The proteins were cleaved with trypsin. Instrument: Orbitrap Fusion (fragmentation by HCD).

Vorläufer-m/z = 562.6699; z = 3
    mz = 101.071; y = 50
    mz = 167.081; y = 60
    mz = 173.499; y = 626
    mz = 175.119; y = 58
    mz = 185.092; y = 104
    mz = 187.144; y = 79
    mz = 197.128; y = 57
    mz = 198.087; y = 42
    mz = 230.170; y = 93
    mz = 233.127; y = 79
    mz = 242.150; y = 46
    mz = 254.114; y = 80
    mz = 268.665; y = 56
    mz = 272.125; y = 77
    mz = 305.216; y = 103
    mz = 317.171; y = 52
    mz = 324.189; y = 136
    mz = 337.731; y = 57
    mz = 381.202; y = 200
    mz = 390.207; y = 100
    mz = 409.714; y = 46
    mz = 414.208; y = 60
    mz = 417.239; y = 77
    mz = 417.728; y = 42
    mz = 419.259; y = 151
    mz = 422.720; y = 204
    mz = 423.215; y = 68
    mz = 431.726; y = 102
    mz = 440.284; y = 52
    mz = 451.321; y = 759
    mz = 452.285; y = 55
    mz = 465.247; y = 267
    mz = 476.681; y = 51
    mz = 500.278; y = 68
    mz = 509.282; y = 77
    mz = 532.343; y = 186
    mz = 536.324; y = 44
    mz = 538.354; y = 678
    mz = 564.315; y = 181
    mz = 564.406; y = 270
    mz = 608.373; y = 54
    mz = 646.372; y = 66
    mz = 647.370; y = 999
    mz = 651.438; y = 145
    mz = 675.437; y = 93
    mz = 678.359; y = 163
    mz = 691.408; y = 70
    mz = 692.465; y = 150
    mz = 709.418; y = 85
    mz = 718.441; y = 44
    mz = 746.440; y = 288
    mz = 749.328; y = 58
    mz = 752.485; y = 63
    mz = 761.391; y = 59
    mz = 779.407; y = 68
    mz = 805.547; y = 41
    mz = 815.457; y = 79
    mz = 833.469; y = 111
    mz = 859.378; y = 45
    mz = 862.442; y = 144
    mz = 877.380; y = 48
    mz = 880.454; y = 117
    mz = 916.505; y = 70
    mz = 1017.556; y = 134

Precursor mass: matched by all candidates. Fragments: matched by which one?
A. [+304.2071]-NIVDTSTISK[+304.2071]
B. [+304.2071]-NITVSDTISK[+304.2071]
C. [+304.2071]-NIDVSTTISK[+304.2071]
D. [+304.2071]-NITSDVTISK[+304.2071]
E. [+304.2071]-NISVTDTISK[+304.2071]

C. Looking at matched b and y ions, we get 7 for A, 6 for B, 9 for C, 6 for D and 7 for E.

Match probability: 0.99
Peaks accounted for:
647.370  b(3)
451.321  y(1)
538.354  y(2)
746.440  b(4)
532.343  b(2)
419.259  b(1)
651.438  y(3)
1017.556  b(7)-H2O
833.469  b(5)
305.216  whole tag
815.457  b(5)-H2O
916.505  b(6)-H2O
752.485  y(4)
718.441  a(4)
Likely also present: [+304.2071]-C[+57.0215]VNTTLQIK[+304.2071] (3+), giving b(2) 564.315, y(2) 564.406, b(3) 678.359, y(3) 692.465, b(4) 779.407, y(4) 805.547, b(5) 880.454